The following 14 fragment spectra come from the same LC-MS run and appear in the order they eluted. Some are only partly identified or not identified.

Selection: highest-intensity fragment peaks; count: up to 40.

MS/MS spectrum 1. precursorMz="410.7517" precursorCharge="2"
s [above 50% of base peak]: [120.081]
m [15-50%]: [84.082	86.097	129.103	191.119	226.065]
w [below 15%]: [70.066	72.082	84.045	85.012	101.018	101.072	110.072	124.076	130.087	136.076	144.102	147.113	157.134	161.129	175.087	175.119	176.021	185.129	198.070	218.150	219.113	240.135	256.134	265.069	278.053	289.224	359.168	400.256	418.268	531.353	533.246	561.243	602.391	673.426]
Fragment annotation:
y(1) +K 147.113
y(2) +K(+14.02) 289.224
y(3) +E 418.268
y(4) +I 531.353
y(5) +A 602.391
y(6) +A 673.426
b(2) +FA 219.113
y(1)-H2O 129.103
y(1)-NH3 130.087
y(3)-H2O 400.256
a(2) 191.119
int. AI-CO 157.134
int. AI 185.129
imm E-H2O 84.045
imm K-NH3 84.082
imm L/I 86.097
imm F 120.081
Candidates, best first: {"FAAIEK(+14.02)K": "90%"}
Modified residues: methylation on K6
Cleavages seen: 6 of 6
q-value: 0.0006

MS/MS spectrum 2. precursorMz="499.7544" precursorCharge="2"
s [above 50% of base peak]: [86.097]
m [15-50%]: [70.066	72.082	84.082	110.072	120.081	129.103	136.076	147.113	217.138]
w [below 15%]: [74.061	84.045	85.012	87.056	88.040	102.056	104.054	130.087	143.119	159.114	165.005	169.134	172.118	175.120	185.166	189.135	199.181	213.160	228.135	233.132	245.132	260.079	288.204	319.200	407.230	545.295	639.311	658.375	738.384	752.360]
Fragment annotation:
y(1) +R 175.120
y(5) 639.311
y(6) +V 738.384
a(2) 233.132
imm V 72.082
imm L/I 86.097
imm M 104.054
imm Y 136.076
Candidates, best first: {"M(+15.99)LVSYAE(+14.02)R": "25%", "M(+15.99)LVSYAER(+14.02)": "10%"}
Same sequence; the site is what is uncertain.

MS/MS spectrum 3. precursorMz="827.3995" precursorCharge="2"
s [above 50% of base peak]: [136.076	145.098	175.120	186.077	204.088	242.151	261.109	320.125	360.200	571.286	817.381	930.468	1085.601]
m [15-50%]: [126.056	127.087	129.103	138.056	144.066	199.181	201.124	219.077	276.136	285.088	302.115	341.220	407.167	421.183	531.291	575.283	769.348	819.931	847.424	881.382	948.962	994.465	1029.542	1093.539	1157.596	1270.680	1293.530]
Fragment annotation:
y(1) +R 175.120
y(8) 881.382
y(9) +I 994.465
y(10) +V 1093.539
b(2) +TW(+31.99) 320.125
y(5)-CH4SO 531.291
y(8)-CH4SO 817.381
y(9)-CH4SO 930.468
y(10)-CH4SO 1029.542
y(11)-CH4SO 1157.596
y(12)-CH4SO 1270.680
b(2)-H2O 302.115
Candidates, best first: {"TW(+31.99)IQVIGNDM(+15.99)TTAR": "40%"}

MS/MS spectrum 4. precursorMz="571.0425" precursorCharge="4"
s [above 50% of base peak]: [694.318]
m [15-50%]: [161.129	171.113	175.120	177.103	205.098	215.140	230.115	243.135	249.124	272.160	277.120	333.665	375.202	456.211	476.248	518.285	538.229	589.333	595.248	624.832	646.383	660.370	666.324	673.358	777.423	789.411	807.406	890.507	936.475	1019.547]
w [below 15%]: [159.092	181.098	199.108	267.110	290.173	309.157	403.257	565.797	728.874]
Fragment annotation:
y(2) +E(+14.02)K 290.173
y(3) +I 403.257
y(4) +D 518.285
y(5) +K 646.383
y(6) +M 777.423
y(7) +L 890.507
y(8) +E 1019.547
y(10)^2+ +TQ 624.832
y(11)^2+ +P 673.358
b(4)^2+ 205.098
b(5) +E 538.229
b(6) +G 595.248
b(7) +V 694.318
b(8) +I 807.406
y(2)-H2O 272.160
y(9)-NH3^2+ 565.797
y(12)-H2O^2+ 728.874
a(7) 666.324
int. PT-CO 171.113
int. PT-H2O 181.098
int. PT 199.108
int. IE-CO 215.140
int. TQ 230.115
int. IE 243.135
int. EH 267.110
int. EPTQ 456.211
Candidates, best first: {"AAEHEGVIEPTQELMKDIE(+14.02)K": "75%", "AAEHEGVIEPTQELMKDIEK(+14.02)": "10%"}
Same sequence; the site is what is uncertain.

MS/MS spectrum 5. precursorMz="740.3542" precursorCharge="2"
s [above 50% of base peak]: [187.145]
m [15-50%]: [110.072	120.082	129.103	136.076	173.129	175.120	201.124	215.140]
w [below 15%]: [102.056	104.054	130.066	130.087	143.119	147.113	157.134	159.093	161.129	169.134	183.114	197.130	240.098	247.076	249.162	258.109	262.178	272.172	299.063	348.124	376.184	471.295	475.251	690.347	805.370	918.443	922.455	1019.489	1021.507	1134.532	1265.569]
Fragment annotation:
y(1) +K 147.113
y(3) +ND 376.184
y(4) +V 475.251
y(6) +NT 690.347
y(7) +N(+0.98) 805.370
y(10) +DTI 1134.532
y(11) +M 1265.569
b(2) +TL 215.140
y(1)-H2O 129.103
y(1)-NH3 130.087
b(2)-H2O 197.130
a(2) 187.145
int. TV-CO 173.129
int. TV-H2O 183.114
int. TV 201.124
int. MD 247.076
int. MDT 348.124
imm M 104.054
Candidates, best first: {"TLMDTIN(+0.98)NTVNDK": "95%"}
Modified residues: deamidation on N7
Cleavages seen: 7 of 12
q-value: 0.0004

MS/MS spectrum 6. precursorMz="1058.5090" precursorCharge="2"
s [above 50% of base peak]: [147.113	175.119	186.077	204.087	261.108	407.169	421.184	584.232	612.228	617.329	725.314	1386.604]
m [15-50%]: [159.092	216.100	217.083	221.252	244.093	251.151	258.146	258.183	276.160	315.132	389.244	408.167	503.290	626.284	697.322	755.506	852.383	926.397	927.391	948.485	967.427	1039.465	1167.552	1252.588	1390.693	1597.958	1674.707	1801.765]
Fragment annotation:
y(1) +K 147.113
y(2) +E 276.160
y(3) +I 389.244
y(4) +N 503.290
y(5) +N 617.329
y(8) +TMV 948.485
y(12) 1390.693
b(2) +SE 217.083
b(5) +EEH 612.228
b(6) +L 725.314
b(8) +SN 926.397
b(9) +L 1039.465
b(10) +Q 1167.552
y(2)-H2O 258.146
b(11)-NH3^2+ 626.284
a(5) 584.232
a(6) 697.322
Candidates, best first: {"SEEEHLSNLQTMVNNIEK via the M+1 peak": "99%"}
Modified residues: none
Cleavages seen: 11 of 17
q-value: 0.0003
Protein match: Bacterioferritin (bfr, Q1Q315)

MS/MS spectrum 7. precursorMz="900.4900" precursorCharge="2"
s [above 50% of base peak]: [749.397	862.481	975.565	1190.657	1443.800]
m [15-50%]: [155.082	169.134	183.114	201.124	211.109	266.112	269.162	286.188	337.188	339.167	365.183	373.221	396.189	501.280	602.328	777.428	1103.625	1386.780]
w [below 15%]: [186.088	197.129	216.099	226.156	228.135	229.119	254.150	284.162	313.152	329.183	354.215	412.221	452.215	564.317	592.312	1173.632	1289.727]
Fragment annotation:
y(2) +PR(+14.02) 286.188
y(3) +S 373.221
y(4) +Q 501.280
y(5) +T 602.328
y(6) +F 749.397
y(7) +L 862.481
y(8) +I 975.565
y(9) +Q 1103.625
y(10) +S 1190.657
y(11) +V 1289.727
y(12) +P 1386.780
y(13) +G 1443.800
b(2) +EV 229.119
y(2)-NH3 269.162
y(10)-NH3 1173.632
y(14)-H2O^2+ 777.428
b(2)-H2O 211.109
b(3)-H2O 339.167
b(4)-H2O 396.189
b(6)-H2O 592.312
a(2) 201.124
a(3) 329.183
int. GP 155.082
int. PV-CO 169.134
int. QG 186.088
int. PV 197.129
int. SQ 216.099
int. VQ 228.135
int. GPV 254.150
int. PVS 284.162
int. QSP 313.152
int. PVSQ 412.221
Candidates, best first: {"EVQGPVSQILFTQSPR(+14.02)": "90%"}
Modified residues: methylation on R16
Cleavages seen: 13 of 15
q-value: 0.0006
Protein match: Hydrazine synthase subunit alpha (kuste2861, Q1Q0T2)

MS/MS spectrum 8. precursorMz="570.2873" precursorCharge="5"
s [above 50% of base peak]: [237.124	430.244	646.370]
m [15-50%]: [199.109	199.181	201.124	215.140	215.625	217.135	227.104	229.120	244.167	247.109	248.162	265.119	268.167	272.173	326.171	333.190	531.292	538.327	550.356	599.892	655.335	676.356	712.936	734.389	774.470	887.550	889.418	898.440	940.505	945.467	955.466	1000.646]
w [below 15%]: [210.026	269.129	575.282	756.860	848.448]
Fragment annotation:
y(3) +TGR 333.190
y(4) +P 430.244
y(4)^2+ 215.625
y(5) +T 531.292
b(2) +TY 265.119
b(5) +PRH 655.335
b(2)-H2O 247.109
b(14)-NH3^2+ 889.418
b(15)-H2O^2+ 945.467
a(2) 237.124
Candidates, best first: {"TYPRHPFWEQVHESLPFYTPTGR via the M+2 peak": "30%", "TYPRHPFWEQVHESIPFYTPTGR via the M+2 peak": "30%"}
The sequence fits with Ile and with Leu.

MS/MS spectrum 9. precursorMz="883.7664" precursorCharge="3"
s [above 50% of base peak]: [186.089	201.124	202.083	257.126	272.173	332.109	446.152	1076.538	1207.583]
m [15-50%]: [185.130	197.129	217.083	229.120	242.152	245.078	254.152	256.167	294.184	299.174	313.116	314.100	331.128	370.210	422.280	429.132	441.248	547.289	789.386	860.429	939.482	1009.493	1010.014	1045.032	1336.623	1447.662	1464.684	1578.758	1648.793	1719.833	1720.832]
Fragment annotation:
y(2) +FK 294.184
y(3) +K 422.280
y(8) 939.482
y(9) +H 1076.538
y(10) +M 1207.583
y(11) +E 1336.623
y(12) +Q 1464.684
y(13)^2+ +L 789.386
y(14) +A 1648.793
y(15) +A 1719.833
y(15)^2+ 860.429
y(18)^2+ +GQI 1009.493
y(19)^2+ +A 1045.032
b(2) +NS 202.083
b(3) +E 331.128
b(4) +D 446.152
y(12)-NH3 1447.662
b(3)-H2O 313.116
b(3)-NH3 314.100
b(4)-NH3 429.132
int. LA 185.130
int. GQ 186.089
int. DL-CO 201.124
int. SE 217.083
int. DL 229.120
int. QI 242.152
int. ED 245.078
int. IAA 256.167
int. AGQ 257.126
int. GQI 299.174
int. SED 332.109
int. LAGQ 370.210
y(15) M+1 1720.832
Candidates, best first: {"NSEDLAGQIAALQEMHSATEEKFK via the M+2 peak": "99%"}
Modified residues: none
Cleavages seen: 15 of 23
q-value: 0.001
Protein match: Exonuclease SbcC (KsCSTR_07100, Q1PZM2)

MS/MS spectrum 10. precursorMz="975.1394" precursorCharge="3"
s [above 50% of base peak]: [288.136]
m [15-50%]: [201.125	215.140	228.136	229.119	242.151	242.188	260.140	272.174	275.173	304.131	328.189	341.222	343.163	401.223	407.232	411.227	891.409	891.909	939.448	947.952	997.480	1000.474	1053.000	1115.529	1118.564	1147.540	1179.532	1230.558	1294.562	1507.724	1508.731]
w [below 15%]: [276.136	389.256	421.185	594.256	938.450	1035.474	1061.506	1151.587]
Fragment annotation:
y(3) +PYK 407.232
y(8) 1000.474
y(9) +F 1147.540
y(14)^2+ 891.409
b(2) +LK 242.188
b(3) +F 389.256
y(14)^2+ M+1 891.909
Candidates, best first: {"LKFFQEYGKGDEWFFPEHTEPYK via the M+1 peak": "90%"}
Modified residues: none
Cleavages seen: 6 of 22
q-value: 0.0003
Protein match: Cytochrome c family protein (KsCSTR_29640, Q1Q5N8)

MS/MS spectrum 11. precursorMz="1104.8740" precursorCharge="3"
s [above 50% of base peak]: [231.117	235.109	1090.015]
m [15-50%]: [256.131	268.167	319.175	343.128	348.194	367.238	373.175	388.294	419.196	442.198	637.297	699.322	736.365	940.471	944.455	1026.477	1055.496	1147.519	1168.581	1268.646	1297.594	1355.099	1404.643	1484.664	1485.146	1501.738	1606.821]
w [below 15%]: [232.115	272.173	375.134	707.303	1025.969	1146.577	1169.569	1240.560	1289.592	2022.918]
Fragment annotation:
y(3) +KLK 388.294
y(18) 2022.918
b(2) +AY 235.109
b(3) +L 348.194
Candidates, best first: {"AYLSGDTVVVSVVDDDQNTTS(+27.99)GQDTLTDKLK": "10%", "AYLSGDTVVVSVVDDDQNTTSGQDT(+27.99)LTDKLK": "5%", "AYLSGDTVVVSVVDDDQNTTSGQDTLT(+27.99)DKLK": "5%", "AYLSGDTVVVSVVDDDQNT(+27.99)TSGQDTLTDKLK": "5%"}
Same sequence; the site is what is uncertain.

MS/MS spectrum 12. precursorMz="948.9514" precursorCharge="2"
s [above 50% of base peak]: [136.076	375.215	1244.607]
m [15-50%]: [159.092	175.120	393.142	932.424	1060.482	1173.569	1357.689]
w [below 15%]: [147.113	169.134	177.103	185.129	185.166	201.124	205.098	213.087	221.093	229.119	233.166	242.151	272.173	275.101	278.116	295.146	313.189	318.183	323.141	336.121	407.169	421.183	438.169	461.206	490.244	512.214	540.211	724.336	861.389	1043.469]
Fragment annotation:
y(2) +WR(+14.02) 375.215
y(3) +D 490.244
y(6) +NQE 861.389
y(7) +A 932.424
y(8) +Q 1060.482
y(9) +I 1173.569
y(10) +A 1244.607
y(11) +I 1357.689
b(3) +DGY 336.121
b(4) +G 393.142
b(5) +F 540.211
b(7) +IA 724.336
a(5) 512.214
int. GF-CO 177.103
int. IA 185.129
int. GF 205.098
int. GY 221.093
int. IQ 242.151
int. GYG 278.116
int. AIQ 313.189
int. GFI 318.183
imm Y 136.076
imm W 159.092
Candidates, best first: {"DGYGFIAIQANQEDWR(+14.02)": "45%", "DGYGFIAIQANQED(+14.02)WR": "10%"}
Same sequence; the site is what is uncertain.

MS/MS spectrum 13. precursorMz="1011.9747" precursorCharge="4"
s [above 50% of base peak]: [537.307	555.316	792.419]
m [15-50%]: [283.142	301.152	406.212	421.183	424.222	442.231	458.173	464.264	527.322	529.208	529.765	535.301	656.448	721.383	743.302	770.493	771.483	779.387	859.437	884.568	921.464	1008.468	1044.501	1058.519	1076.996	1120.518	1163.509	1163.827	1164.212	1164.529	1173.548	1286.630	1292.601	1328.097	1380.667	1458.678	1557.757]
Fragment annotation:
y(4) 464.264
y(5) +A 535.301
y(6) +W 721.383
y(7) +A 792.419
y(8) +E 921.464
y(9) +H 1058.519
y(9)^2+ 529.765
y(10) +D 1173.548
y(11) +L 1286.630
y(13) +GD 1458.678
y(14) +V 1557.757
y(14)^2+ 779.387
y(19)^2+ 1008.468
y(20)^2+ +H 1076.996
y(21)^2+ +S 1120.518
b(5) 527.322
int. DGK 301.152
Candidates, best first: {"IDGKLPNM(+15.99)DAVDYTLE(+14.02)SHGQTGDVGDLDHEAWAFAGR(+14.02)": "20%", "IDGKLPNM(+15.99)D(+14.02)AVDYTLESHGQTGDVGDLDHEAWAFAGR(+14.02)": "10%", "IDGKLPNM(+15.99)DAVD(+14.02)YTLESHGQTGDVGDLDHEAWAFAGR(+14.02)": "10%"}
Same sequence; the site is what is uncertain.

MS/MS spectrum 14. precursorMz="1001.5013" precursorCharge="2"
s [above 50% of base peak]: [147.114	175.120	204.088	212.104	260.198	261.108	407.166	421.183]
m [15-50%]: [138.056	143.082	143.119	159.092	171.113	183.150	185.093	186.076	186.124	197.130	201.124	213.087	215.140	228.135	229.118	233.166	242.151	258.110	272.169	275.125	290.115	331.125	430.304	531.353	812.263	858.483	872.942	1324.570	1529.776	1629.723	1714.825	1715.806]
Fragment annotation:
y(1) +K 147.114
y(2) +L 260.198
y(4) +GL 430.304
y(5) +T 531.353
y(16)^2+ 872.942
b(2) +AA 143.082
b(3) +D 258.110
b(13) 1324.570
b(16) +FTG 1629.723
int. DSQ 331.125
Candidates, best first: {"AADSQDSDQLLSAFTGLLK plus a sodium ion in place of a proton (+21.982 Da), site not determined": "90%"}

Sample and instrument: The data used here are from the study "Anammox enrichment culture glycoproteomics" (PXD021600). Species in the dataset: Candidatus Kuenenia stuttgartensis and Candidatus Brocadia sapporoensis. Bead-beating lysis, TCA precipitation, reduction/alkylation, trypsin digestion, HLB desalting, optional ZIC glycopeptide enrichment or in-gel digestion; nanoLC C18 on Q Exactive Plus, DDA top10 (MS2 17K or 140K resolution). Sample conditions: material: enrichment culture biomass. Protease: trypsin. Fragmentation mode: HCD.